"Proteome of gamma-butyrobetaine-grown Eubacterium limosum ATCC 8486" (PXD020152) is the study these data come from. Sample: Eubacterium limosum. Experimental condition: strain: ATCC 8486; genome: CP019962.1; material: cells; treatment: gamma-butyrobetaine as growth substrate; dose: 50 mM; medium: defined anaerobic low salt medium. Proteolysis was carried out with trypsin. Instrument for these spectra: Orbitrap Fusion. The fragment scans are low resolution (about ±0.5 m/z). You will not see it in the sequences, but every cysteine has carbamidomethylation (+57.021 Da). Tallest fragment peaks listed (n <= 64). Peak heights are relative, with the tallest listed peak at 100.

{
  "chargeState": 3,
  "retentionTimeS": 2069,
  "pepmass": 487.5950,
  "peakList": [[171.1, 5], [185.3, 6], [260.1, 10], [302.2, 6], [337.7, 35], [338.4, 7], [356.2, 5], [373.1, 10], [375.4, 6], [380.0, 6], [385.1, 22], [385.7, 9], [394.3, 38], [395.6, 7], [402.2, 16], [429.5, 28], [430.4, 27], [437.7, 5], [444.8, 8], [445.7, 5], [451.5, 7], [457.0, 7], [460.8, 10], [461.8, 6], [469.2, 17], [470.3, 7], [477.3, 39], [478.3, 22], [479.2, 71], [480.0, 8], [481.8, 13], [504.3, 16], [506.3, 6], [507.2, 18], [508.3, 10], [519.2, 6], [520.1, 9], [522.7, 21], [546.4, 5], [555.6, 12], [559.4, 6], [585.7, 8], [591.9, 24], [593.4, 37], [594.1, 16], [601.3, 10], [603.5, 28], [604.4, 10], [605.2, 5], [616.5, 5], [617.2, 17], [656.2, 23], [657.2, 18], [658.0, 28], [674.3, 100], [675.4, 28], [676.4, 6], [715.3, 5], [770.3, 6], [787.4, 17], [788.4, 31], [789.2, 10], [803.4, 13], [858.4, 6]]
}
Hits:
#1 IDDNESIAVMILK | 99%
Mods: none; Molecular formula: C63H109N15O22S; Error: +2.7 ppm; Intensity explained: 34%; Protein match: Fructose-1,6-bisphosphatase class 3 (fbp, A0AAC9W1U4); Location: 518-530; Taxon: Eubacterium limosum
Peak annotations:
260.1 → y2
302.2 → y5^2+
337.7 → y6^2+ or b6^2+
356.2 → y3-NH3
373.1 → y3
394.3 → b7^2+ or y7^2+
437.7 → y8^2+
479.2 → b9^2+
481.8 → parent-H2O^3+
504.3 → y4
601.3 → b11^2+
603.5 → y5
604.4 → y5 isotope
617.2 → y11^2+
656.2 → b6-H2O
658.0 → b12^2+
787.4 → b7 or y7
858.4 → b8